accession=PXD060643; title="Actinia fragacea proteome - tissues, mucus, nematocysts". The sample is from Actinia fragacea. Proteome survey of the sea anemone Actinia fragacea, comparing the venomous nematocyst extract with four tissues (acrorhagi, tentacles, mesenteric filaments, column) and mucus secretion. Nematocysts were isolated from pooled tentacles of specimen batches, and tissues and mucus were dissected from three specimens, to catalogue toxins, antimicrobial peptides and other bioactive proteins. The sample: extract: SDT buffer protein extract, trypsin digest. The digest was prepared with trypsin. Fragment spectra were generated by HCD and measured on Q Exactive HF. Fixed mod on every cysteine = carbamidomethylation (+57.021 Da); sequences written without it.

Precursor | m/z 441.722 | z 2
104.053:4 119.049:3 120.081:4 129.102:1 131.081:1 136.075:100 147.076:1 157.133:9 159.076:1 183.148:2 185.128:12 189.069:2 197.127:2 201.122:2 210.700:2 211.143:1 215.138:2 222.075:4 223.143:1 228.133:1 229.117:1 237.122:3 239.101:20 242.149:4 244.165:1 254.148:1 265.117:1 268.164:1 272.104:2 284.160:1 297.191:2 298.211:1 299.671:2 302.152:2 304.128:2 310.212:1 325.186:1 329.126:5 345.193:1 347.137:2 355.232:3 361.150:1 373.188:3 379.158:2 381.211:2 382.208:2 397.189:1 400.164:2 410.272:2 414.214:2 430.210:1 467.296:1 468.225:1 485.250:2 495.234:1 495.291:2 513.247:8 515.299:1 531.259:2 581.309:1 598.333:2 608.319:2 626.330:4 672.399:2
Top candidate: IALGMGTYG [probable]
Modified residues: none; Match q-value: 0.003; Measured neutral mass: 881.429 Da; Peptide ends: one end was not made by the enzyme; Stretches of unproven order: I1-A2, M5-T7, Y8-G9
Fragment matches:
mz,ion
136.075,imm(Y)
239.101,y2
185.128,b2
157.133,a2
242.149,int ALG
104.053,imm(M)
626.330,b7-H2O
373.188,int ALGM
237.122,int TY-CO
355.232,b4
189.069,int GM
379.158,y4-H2O
302.152,int LGM
347.137,int GMGT
265.117,int TY
159.076,int GT
298.211,b3
131.081,int GT-CO